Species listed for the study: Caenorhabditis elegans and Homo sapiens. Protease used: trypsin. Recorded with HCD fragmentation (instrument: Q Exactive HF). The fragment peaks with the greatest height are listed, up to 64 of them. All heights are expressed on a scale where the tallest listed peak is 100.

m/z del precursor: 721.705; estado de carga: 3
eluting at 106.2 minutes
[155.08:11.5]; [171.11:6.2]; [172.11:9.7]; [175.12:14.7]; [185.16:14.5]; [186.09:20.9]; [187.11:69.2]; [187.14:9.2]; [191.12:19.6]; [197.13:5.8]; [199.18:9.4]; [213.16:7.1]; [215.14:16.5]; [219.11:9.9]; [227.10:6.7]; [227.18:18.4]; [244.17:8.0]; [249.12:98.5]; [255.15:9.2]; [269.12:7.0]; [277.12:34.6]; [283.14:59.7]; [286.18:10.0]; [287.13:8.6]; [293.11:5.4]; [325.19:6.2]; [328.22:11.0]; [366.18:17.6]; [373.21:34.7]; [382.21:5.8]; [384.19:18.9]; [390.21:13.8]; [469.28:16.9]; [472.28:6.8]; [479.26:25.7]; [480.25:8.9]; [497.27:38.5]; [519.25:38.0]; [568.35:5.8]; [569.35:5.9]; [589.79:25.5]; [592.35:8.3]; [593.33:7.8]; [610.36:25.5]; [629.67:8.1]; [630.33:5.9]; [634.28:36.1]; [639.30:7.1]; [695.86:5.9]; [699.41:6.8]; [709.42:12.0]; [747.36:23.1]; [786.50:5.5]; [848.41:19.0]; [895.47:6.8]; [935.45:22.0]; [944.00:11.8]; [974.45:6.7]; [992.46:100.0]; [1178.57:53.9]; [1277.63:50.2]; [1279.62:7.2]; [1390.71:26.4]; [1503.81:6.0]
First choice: FEPGQTLIVK(cm)GSTIDESQR
Match confidence: 75%
Neutral mass: 2162.093 Da
Fragment annotation: 175.12: y1 +R | 390.21: y3 +SQ | 519.25: y4 +E | 634.28: y5 +D | 747.36: y6 +I | 848.41: y7 +T | 935.45: y8 +S | 992.46: y9 +G | 1178.57: y10 +K(cm) | 589.79: y10^2 | 1277.63: y11 +V | 1390.71: y12 +I | 695.86: y12^2 | 1503.81: y13 +L | 895.47: y16^2 +GQT | 944.00: y17^2 +P | 629.67: y17^3 | 277.12: b2 +FE | 974.45: y9-H2O | 249.12: a2 | 155.08: int(PG) | 185.16: int(IV-CO) | 187.14: int(TL-CO) | 197.13: int(TL-H2O) | 199.18: int(LI-CO) | 213.16: int(IV) | 215.14: int(TL) | 227.10: int(EP) | 227.18: int(LI) | 269.12: int(GQT-H2O) | 283.14: int(PGQ) | 286.18: int(VK(cm)) | 287.13: int(GQT) | 328.22: int(TLI) | 384.19: int(PGQT) | 497.27: int(PGQTL) | 610.36: int(PGQTLI)